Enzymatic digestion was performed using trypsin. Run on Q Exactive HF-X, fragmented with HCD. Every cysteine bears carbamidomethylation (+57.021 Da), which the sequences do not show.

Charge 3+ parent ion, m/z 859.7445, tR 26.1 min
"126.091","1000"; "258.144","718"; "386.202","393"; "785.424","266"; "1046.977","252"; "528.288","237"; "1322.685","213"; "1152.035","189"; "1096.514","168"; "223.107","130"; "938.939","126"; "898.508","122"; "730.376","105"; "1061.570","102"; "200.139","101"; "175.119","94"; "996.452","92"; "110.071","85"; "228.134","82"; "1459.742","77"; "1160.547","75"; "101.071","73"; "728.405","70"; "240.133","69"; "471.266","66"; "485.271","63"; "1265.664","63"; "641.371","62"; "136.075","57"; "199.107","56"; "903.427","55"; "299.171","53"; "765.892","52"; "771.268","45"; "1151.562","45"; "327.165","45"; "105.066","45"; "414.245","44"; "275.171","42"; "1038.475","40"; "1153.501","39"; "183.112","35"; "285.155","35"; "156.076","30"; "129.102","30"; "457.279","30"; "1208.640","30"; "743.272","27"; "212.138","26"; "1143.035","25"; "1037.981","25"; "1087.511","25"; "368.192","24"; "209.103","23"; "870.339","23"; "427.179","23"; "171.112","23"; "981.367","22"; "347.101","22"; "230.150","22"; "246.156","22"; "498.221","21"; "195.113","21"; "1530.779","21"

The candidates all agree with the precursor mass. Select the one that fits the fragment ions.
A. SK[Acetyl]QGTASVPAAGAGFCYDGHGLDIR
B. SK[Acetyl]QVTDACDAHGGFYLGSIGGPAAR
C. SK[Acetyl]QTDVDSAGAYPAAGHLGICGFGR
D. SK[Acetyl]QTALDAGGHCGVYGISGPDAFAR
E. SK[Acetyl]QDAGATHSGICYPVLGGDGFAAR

B, namely SK[Acetyl]QVTDACDAHGGFYLGSIGGPAAR. How many b and y ions does each candidate match? 5 for A, 26 for B, 6 for C, 6 for D and 6 for E.

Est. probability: 0.99
Marked peaks: [(175.119, "y1"), (246.156, "y2"), (414.245, "y4"), (471.266, "y5"), (528.288, "y6"), (641.371, "y7"), (728.405, "y8"), (785.424, "y9"), (898.508, "y10"), (1061.570, "y11"), (1208.640, "y12"), (1265.664, "y13"), (1322.685, "y14"), (1459.742, "y15"), (730.376, "y15^2"), (1530.779, "y16"), (765.892, "y16^2"), (903.427, "y18^2"), (938.939, "y19^2"), (996.452, "y20^2"), (1046.977, "y21^2"), (1096.514, "y22^2"), (1160.547, "y23^2"), (258.144, "b2"), (386.202, "b3"), (485.271, "b4"), (1087.511, "y22-H2O^2"), (1152.035, "y23-NH3^2"), (240.133, "b2-H2O"), (368.192, "b3-H2O"), (230.150, "a2"), (457.279, "a4"), (171.112, "internal-LG"), (200.139, "internal-QV-CO"), (209.103, "internal-AH"), (228.134, "internal-QV"), (299.171, "internal-K[Acetyl]Q"), (347.101, "internal-DAC"), (101.071, "Imm-Q"), (110.071, "Imm-H"), (126.091, "Imm-K(ac)-NH3"), (136.075, "Imm-Y")]